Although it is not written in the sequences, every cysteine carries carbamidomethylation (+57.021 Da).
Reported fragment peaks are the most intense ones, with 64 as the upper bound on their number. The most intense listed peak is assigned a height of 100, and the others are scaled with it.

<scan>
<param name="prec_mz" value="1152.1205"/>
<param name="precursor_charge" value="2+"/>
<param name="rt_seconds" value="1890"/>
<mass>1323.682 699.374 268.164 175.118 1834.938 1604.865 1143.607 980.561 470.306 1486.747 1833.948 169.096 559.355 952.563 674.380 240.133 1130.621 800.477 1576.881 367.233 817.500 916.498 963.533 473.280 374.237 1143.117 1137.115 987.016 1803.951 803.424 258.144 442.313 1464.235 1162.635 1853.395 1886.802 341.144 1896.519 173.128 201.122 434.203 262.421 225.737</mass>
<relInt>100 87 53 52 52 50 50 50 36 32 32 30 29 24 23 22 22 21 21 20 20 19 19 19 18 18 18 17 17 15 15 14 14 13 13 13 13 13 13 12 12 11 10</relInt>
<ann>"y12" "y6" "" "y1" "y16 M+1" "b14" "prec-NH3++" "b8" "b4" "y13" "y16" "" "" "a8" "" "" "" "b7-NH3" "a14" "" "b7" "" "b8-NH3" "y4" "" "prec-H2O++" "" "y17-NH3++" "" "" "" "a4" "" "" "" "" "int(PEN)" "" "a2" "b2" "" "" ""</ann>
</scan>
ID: SILRPIHYPPITSEPENAIR
Conf.: high
Modifications: none
Monoisotopic mass: 2302.2434 Da
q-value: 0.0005
From protein: 2OG-Fe(II) oxygenase (Fjoh_2839, A5FG14)
Position in protein: 171-190
Termini: one end was not made by the enzyme
Residues the ladder does not order: S1-I2, L3-R4, P5-H7, P9-E14, P15-E16, N17-I19

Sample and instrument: This sample is of Flavobacterium johnsoniae UW101 origin. Conditions of this sample: strain: UW101; material: soluble fraction; extract: SDS-PAGE gel bands, trypsin digest. Digested with trypsin. Instrument of acquisition: Orbitrap Fusion Lumos.